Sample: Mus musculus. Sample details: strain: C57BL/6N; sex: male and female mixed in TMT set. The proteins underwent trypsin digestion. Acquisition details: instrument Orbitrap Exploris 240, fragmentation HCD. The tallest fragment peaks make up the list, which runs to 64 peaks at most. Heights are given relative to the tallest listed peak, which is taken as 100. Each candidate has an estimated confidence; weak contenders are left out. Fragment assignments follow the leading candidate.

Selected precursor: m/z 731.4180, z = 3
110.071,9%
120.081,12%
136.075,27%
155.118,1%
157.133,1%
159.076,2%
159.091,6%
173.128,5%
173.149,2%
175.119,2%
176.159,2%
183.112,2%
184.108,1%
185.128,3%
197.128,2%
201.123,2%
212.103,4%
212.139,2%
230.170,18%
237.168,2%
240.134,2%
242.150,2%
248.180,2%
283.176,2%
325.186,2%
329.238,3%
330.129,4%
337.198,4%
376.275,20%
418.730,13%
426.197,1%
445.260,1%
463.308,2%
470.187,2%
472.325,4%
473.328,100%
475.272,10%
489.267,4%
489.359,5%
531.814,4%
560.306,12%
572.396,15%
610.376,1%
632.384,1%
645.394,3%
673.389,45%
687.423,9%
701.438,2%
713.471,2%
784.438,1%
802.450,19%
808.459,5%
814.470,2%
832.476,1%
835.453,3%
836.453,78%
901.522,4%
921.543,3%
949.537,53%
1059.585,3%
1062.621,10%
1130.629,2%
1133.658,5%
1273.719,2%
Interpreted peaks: 376.275 y1 +K(tmt) | 473.328 y2 +P | 237.168 y2 2+ | 572.396 y3 +V | 687.423 y4 +D | 802.450 y5 +D | 901.522 y6 +V | 1059.585 y8 +GT | 1130.629 y9 +A | 329.238 b1 +(tmt)-V | 489.267 b2 +C(cam) | 560.306 b3 +A | 673.389 b4 +L | 836.453 b5 +Y | 949.537 b6 +I | 1062.621 b7 +L | 1133.658 b8 +A | 784.438 y5-H2O | 808.459 y13-NH3 2+ | 1273.719 b10-H2O | 645.394 a4 | 921.543 a6 | 157.133 int(AL-CO) | 159.076 int(GT) | 173.128 int(TV-CO) | 183.112 int(TV-H2O) | 185.128 int(AL) | 197.128 int(VP) | 201.123 int(TV) | 242.150 int(LAG) | 330.129 int(VDD) | 136.075 imm. Y | 230.170 tag ion
Peptide: (tmt)-VC(cam)ALYILAGTVDDVPK(tmt), secure, 99%
Modified residues: a TMT 6/10/11-plex tag on the N-terminus, carbamidomethylation on C2 and a TMT 6/10/11-plex tag on K16 | Bond coverage: 14 of 15 | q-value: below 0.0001 | From protein: Malectin (Mlec, Q6ZQI3) | Location: 204-219 | Taxon: Mus musculus